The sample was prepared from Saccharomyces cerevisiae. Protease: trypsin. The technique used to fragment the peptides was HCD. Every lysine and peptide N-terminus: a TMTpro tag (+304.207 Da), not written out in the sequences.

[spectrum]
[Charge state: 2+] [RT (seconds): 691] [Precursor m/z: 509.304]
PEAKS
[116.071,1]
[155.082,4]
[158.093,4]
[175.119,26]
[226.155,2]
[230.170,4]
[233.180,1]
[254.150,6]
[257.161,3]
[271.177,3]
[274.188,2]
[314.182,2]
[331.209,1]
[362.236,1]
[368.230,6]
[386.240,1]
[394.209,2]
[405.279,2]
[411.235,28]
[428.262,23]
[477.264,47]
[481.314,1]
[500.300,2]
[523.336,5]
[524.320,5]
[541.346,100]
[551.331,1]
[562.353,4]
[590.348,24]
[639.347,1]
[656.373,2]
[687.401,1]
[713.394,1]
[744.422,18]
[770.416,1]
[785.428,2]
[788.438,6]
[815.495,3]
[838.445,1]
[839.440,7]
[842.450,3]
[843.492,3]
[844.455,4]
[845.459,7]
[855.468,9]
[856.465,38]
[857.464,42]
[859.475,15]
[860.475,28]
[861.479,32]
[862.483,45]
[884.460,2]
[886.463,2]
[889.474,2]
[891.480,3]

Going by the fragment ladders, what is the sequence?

The precursor at m/z 509.304 with charge 2+ has a neutral mass of 1016.593 Da.

y ladder (C-terminus first), start = water + proton (19.018):
y1 175.119: +156.101 = R
y2 274.188: +99.069 = V
y3 331.209: +57.021 = G
y4 428.262: +97.053 = P
y5 541.346: +113.084 = L/I
y6 656.373: +115.027 = D
What is left from the last y ion to MH+: 361.23 = G with the terminal +304.21

b ions: N-terminus first, starting mass one proton (1.007):
b1 362.236: +361.229 = G with the terminal +304.21
b2 477.264: +115.028 = D
b3 590.348: +113.084 = L/I
b4 687.401: +97.053 = P
b5 744.422: +57.021 = G
b6 843.492: +99.070 = V
Gap between the last b ion and the whole peptide (MH+, less water): 156.10 = R

Sequence matched: GDIPGVR (theoretical mass 1016.594 Da). The steps do not tell L from I, so the letters chosen there are not shown by the ladders.

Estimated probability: 0.99
Annotation: 175.119 -> y1 | 274.188 -> y2 | 331.209 -> y3 | 428.262 -> y4 | 541.346 -> y5 | 271.177 -> y5++ | 656.373 -> y6 | 362.236 -> b1 | 477.264 -> b2 | 590.348 -> b3 | 687.401 -> b4 | 744.422 -> b5 | 843.492 -> b6 | 158.093 -> y1-NH3 | 257.161 -> y2-NH3 | 314.182 -> y3-NH3 | 411.235 -> y4-NH3 | 524.320 -> y5-NH3 | 639.347 -> y6-NH3 | 562.353 -> a3 | 815.495 -> a6 | 500.300 -> prec-H2O++ | 155.082 -> int. PG | 254.150 -> int. PGV